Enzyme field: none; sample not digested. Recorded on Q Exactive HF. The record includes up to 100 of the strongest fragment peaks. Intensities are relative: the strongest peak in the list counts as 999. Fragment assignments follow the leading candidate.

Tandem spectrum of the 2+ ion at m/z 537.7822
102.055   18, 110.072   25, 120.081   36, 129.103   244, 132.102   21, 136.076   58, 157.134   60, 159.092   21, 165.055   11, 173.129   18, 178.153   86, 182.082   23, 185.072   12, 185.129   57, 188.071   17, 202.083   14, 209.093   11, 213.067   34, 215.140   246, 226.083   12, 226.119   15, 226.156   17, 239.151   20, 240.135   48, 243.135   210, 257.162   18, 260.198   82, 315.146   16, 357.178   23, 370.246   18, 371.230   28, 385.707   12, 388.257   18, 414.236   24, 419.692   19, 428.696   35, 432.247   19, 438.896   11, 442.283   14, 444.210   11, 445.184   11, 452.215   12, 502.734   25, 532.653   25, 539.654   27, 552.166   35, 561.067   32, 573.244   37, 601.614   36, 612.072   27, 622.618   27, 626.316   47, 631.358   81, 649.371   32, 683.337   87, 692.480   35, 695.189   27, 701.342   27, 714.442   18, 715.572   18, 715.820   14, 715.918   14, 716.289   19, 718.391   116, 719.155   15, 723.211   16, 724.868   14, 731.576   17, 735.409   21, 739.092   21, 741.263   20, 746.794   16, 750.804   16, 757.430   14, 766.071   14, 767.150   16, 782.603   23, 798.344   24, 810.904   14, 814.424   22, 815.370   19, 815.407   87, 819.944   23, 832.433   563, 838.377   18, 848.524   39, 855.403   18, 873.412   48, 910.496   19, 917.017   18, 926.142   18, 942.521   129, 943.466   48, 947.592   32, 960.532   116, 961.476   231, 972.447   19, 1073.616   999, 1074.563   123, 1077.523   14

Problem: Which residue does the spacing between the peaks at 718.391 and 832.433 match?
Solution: The gap amounts to 114.042; the matching residue is asparagine (N) at residue mass 114.043.

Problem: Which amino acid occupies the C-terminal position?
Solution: The residue is leucine or isoleucine (L/I).

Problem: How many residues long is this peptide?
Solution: The peptide has 9 residues.

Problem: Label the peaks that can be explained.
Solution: 132.102 is y(1), 260.198 is y(2), 388.257 is y(3), 631.358 is y(5), 718.391 is y(6), 832.433 is y(7), 961.476 is y(8), 243.135 is b(2), 357.178 is b(3), 444.210 is b(4), 815.370 is b(7), 943.466 is b(8), 370.246 is y(3)-H2O, 371.230 is y(3)-NH3, 814.424 is y(7)-H2O, 815.407 is y(7)-NH3, 798.344 is b(7)-NH3, 215.140 is a(2), 1074.563 is p, 445.184 is internal-NSGW, 102.055 is imm E, 159.092 is imm W

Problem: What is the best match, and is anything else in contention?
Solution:
#1 LENSGWQKI (confidence 99%)

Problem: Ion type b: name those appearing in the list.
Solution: b2, b3, b4, b7 and b8.

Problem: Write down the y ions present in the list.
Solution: y1, y2, y3, y5, y6, y7 and y8.

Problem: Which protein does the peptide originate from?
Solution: Plastin-3 (PLS3, P13797), residues 281 to 289.